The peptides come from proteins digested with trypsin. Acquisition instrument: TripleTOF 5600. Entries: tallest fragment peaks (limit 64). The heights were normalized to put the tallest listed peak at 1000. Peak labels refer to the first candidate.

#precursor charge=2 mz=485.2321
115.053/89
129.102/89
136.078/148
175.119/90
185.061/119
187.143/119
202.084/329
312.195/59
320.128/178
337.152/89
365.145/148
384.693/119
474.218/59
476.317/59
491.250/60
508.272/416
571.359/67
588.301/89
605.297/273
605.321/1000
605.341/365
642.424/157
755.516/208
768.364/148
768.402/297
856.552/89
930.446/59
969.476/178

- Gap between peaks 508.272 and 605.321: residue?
  The gap comes to 97.049. The residue that fits is proline (P), residue mass 97.053.

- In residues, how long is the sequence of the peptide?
  7 residues in total.

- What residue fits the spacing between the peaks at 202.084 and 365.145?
  The spacing comes out at 163.061. That corresponds to tyrosine (Y), residue mass 163.063.

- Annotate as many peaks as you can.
  605.321: y_4
508.272: y_3
202.084: b_2
136.078: imm Y
365.145: b_3
384.693: y_5²⁺
175.119: y_1
337.152: a_3
588.301: y_4-NH3

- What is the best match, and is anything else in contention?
  SNYPWFR
Reliability: 0.90
Could also be: none close

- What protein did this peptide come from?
  Maltodextrin phosphorylase (malP, P00490, Escherichia coli), residues 165 to 171.

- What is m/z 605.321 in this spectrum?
  What appears at m/z 605.321 is y_4, namely the last 4 residues (PWFR), charge 1+.

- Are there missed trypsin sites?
  Missed cleavages: none.

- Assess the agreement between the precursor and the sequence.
  Taking 485.2325 as the calculated m/z, the error equals -0.8 ppm.